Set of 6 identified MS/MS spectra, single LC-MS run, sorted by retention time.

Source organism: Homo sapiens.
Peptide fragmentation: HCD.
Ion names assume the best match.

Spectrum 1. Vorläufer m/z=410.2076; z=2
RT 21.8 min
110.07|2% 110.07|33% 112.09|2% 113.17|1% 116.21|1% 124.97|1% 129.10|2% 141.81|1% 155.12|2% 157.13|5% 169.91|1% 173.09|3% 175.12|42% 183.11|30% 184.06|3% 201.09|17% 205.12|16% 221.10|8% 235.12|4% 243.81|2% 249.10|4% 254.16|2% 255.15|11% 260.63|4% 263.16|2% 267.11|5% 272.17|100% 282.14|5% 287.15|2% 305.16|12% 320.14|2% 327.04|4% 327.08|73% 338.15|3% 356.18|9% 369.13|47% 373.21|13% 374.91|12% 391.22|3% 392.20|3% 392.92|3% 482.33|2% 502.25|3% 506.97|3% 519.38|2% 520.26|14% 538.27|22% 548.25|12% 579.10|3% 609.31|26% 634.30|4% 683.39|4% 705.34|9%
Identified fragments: 175.12: y1 +R, 272.17: y2 +P, 538.27: y4 +EH, 609.31: y5 +A, 305.16: y5^2+, 282.14: b3 +(pyro)-QVA, 548.25: b5 +EH, 254.16: y2-H2O, 255.15: y2-NH3, 392.20: y3-NH3, 260.63: y4-H2O^2+, 183.11: a2, 173.09: int(AE-CO), 201.09: int(AE), 235.12: int(HP), 249.10: int(EH-H2O), 267.11: int(EH), 320.14: int(AEH-H2O), 338.15: int(AEH), 110.07: Imm-H, 112.09: Imm-R-NH3
Assignment: (pyro)-QVAEHPR
Confidence: 95%
PTMs: cyclisation to pyroglutamate on the N-terminus; Theoretical neutral mass: 818.4035 Da; Precursor error: -3.5 ppm; Share of listed intensity explained: 57%; Protein: N-acetylgalactosamine kinase (GALK2, Q01415)

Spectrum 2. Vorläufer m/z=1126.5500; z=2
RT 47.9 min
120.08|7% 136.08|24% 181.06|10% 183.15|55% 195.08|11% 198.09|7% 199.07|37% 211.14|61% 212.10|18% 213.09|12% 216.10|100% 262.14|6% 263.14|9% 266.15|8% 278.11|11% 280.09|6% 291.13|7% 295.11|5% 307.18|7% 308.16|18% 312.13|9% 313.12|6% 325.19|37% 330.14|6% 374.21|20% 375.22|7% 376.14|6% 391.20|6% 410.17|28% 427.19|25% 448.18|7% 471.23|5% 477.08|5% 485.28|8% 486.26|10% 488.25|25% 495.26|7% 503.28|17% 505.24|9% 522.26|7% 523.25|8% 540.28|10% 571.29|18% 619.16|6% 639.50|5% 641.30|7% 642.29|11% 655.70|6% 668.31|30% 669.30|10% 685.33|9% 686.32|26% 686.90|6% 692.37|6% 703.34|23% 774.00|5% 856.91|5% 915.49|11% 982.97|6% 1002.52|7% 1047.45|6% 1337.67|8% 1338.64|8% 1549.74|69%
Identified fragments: 262.14: y2 +DK, 375.22: y3 +I, 503.28: y4 +Q, 915.49: y8, 1002.52: y9 +S, 1337.67: y12 +FST, 1549.74: y14 +PD, 856.91: y15^2+ +Y, 216.10: b2 +NT, 330.14: b3 +N, 427.19: b4 +P, 540.28: b5 +L, 703.34: b6 +Y, 485.28: y4-H2O, 486.26: y4-NH3, 198.09: b2-H2O, 199.07: b2-NH3, 312.13: b3-H2O, 313.12: b3-NH3, 410.17: b4-NH3, 522.26: b5-H2O, 523.25: b5-NH3, 685.33: b6-H2O, 686.32: b6-NH3, 183.15: int(PL-CO), 211.14: int(PL), 212.10: int(NP), 213.09: int(PD), 325.19: int(NPL), 374.21: int(PLY), 488.25: int(NPLY), 120.08: Imm-F, 136.08: Imm-Y
Assignment: NTNPLYPDFSTSANNIQIDK
Confidence: 99%
PTMs: none; Theoretical neutral mass: 2251.0757 Da; Precursor error: +4.3 ppm; Share of listed intensity explained: 73%; Protein: N-acetylgalactosamine kinase (GALK2, Q01415)

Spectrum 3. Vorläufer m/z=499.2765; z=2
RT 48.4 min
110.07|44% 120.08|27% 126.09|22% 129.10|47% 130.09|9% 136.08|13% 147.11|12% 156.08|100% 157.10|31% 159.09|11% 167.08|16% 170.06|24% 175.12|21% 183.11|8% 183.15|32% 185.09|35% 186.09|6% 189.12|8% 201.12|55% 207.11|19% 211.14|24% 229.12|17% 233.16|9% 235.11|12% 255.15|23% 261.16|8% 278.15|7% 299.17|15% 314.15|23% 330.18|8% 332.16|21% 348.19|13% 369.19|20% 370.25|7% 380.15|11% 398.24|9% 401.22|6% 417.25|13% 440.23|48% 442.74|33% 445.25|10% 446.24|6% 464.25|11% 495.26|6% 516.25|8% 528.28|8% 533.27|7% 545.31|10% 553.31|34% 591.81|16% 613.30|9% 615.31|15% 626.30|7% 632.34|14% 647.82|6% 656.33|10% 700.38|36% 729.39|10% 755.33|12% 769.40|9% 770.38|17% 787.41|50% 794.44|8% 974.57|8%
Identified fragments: 156.08: y1 +H, 255.15: y2 +V, 369.19: y3 +N, 440.23: y4 +A, 553.31: y5 +L, 700.38: y6 +F, 787.41: y7 +S, 442.74: y8^2+ +P, 211.14: b2 +LP, 445.25: b4 +SF, 769.40: y7-H2O, 770.38: y7-NH3, 183.15: a2, 417.25: a4, 157.10: int(PS-CO), 167.08: int(PS-H2O), 185.09: int(PS), 186.09: int(AN), 207.11: int(SF-CO), 233.16: int(FL-CO), 235.11: int(SF), 261.16: int(FL), 299.17: int(LAN), 314.15: int(PSF-H2O), 330.18: int(SFL-H2O), 332.16: int(PSF), 348.19: int(SFL), 398.24: int(LANV), 446.24: int(FLAN), 110.07: Imm-H, 120.08: Imm-F
Assignment: LPSFLANVH
Confidence: 99%
PTMs: none; Theoretical neutral mass: 996.5393 Da; Precursor error: -0.8 ppm; Share of listed intensity explained: 63%; Protein: N-acetylgalactosamine kinase (GALK2, Q01415)

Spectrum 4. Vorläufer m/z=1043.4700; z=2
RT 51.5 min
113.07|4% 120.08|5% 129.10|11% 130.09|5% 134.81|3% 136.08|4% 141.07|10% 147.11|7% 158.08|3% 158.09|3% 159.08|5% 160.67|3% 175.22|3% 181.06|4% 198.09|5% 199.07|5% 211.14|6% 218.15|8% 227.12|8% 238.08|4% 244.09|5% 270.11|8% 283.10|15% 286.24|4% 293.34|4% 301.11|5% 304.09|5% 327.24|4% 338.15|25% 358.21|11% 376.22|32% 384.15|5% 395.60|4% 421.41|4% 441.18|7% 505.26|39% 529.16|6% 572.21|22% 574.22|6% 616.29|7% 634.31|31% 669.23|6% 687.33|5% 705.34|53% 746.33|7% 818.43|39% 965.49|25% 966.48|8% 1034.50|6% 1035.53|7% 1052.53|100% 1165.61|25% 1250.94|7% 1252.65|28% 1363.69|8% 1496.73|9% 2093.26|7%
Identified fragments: 147.11: y1 +K, 218.15: y2 +A, 376.22: y4 +GT, 505.26: y5 +E, 634.31: y6 +E, 705.34: y7 +A, 818.43: y8 +L, 965.49: y9 +F, 1052.53: y10 +S, 1165.61: y11 +I, 1252.65: y12 +S, 1496.73: y14 +DQ(deam), 159.08: b2 +GT, 129.10: y1-H2O, 130.09: y1-NH3, 358.21: y4-H2O, 616.29: y6-H2O, 687.33: y7-H2O, 1363.69: y13-H2O, 141.07: b2-H2O, 270.11: b3-H2O, 384.15: b5-H2O, 441.18: b6-H2O, 572.21: b7-H2O, 244.09: int(EGG), 301.11: int(EGGG), 304.09: int(GMD), 120.08: Imm-F
Assignment: GTEGGGMDQ(deam)SISFLAEEGTAK
Confidence: 95%
PTMs: deamidation on Q9; Theoretical neutral mass: 2084.9208 Da; Precursor error: +2.2 ppm; Share of listed intensity explained: 75%; Protein: N-acetylgalactosamine kinase (GALK2, Q01415)

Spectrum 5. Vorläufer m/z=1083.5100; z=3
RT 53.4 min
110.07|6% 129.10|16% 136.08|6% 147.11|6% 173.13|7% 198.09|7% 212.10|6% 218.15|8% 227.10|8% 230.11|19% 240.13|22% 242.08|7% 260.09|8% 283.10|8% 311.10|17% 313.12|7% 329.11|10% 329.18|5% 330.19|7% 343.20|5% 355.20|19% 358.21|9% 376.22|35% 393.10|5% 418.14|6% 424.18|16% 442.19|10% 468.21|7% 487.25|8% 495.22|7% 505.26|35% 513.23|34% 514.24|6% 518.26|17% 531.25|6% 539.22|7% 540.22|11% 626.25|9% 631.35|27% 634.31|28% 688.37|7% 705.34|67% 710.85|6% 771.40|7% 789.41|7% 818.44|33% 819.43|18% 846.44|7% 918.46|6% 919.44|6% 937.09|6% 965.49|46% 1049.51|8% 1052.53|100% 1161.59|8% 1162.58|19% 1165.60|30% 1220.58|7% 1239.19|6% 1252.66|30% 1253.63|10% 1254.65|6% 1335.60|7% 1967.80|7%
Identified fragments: 147.11: y1 +K, 218.15: y2 +A, 376.22: y4 +GT, 505.26: y5 +E, 634.31: y6 +E, 705.34: y7 +A, 818.44: y8 +L, 965.49: y9 +F, 1052.53: y10 +S, 1165.60: y11 +I, 1252.66: y12 +S, 358.21: y4-H2O, 487.25: y5-H2O, 518.26: y10-NH3^2+, 129.10: a1, 212.10: int(GTA-H2O), 230.11: int(GTA), 329.18: int(QSI), 136.08: Imm-Y
Assignment: (carb)-IC(cam)AKSERYIGTEGGGMDQSISFLAEEGTAK
Confidence: 90%
PTMs: carbamylation on the N-terminus and carbamidomethylation on C2; Theoretical neutral mass: 3247.5125 Da; Precursor error: -1.3 ppm; Share of listed intensity explained: 54%; Protein: N-acetylgalactosamine kinase (GALK2, Q01415)

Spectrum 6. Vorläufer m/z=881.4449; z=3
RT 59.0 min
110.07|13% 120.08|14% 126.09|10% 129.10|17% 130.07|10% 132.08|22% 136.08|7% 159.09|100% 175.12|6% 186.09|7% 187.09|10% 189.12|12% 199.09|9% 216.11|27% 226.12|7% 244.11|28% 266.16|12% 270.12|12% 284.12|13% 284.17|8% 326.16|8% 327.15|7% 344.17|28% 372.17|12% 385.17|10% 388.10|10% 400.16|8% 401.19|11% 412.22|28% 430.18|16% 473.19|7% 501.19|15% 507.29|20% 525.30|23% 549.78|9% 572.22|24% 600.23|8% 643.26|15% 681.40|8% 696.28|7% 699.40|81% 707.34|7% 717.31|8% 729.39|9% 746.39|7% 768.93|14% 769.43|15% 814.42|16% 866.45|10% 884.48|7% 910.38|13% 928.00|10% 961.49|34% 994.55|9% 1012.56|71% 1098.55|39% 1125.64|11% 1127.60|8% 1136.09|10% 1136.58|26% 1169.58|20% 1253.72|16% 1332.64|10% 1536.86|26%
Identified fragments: 284.17: y2 +HK, 681.40: y6, 1012.56: y9 +PSF, 1125.64: y10 +L, 1536.86: y14, 768.93: y14^2+, 1136.09: y21^2+, 372.17: b4, 129.10: y1-H2O, 266.16: y2-H2O, 994.55: y9-H2O, 344.17: a4, 284.12: int(PAD), 412.22: int(PADK), 525.30: int(PADKL), 110.07: Imm-H, 120.08: Imm-F, 159.09: Imm-W, 769.43: y14^2+ isotope
Assignment: AGWGGC(cam)TVSMVPADKLPSFLANVHK
Confidence: 90%
PTMs: carbamidomethylation on C6; Theoretical neutral mass: 2641.3145 Da; Precursor error: -0.6 ppm; Share of listed intensity explained: 39%; Protein: N-acetylgalactosamine kinase (GALK2, Q01415)